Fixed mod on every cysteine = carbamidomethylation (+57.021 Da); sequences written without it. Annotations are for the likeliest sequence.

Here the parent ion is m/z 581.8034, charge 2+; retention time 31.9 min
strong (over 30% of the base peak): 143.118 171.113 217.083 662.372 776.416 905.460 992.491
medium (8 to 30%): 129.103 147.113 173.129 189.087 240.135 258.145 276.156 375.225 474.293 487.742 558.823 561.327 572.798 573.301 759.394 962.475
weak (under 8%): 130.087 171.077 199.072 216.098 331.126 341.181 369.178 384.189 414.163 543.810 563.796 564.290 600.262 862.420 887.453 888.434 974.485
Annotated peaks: y1-18 (129.103) | y1-17 (130.087) | a2 (143.118) | y1 (147.113) | int(TS-18) (171.077) | b2 (171.113) | int(TS) (189.087) | int(SE-18) (199.072) | int(NT) (216.098) | int(SE) (217.083) | b3-18 (240.135) | b3 (258.145) | y2 (276.156) | int(SEN) (331.126) | b4-18 (369.178) | y3 (375.225) | y4 (474.293) | y9-18^2 (487.742) | y5 (561.327) | precursor-18^2 (572.798) | precursor-18^2 M+1 (573.301) | y6 (662.372) | y7-17 (759.394) | y7 (776.416) | b9 (887.453) | y8-17 (888.434) | y8 (905.460) | y9-18 (974.485) | y9 (992.491)
Candidates, best first: {"GLSENTSVVEK": "99%"}
Modifications: none
Formula: C48H83N13O20
Monoisotopic mass: 1161.5877 Da
Share of listed intensity explained: 91%
Source protein: Protein arginine N-methyltransferase 3 (PRMT3, O60678)
Order not shown by the fragments: G1-L2

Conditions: Taxon: Homo sapiens. Spectra were acquired by HCD fragmentation.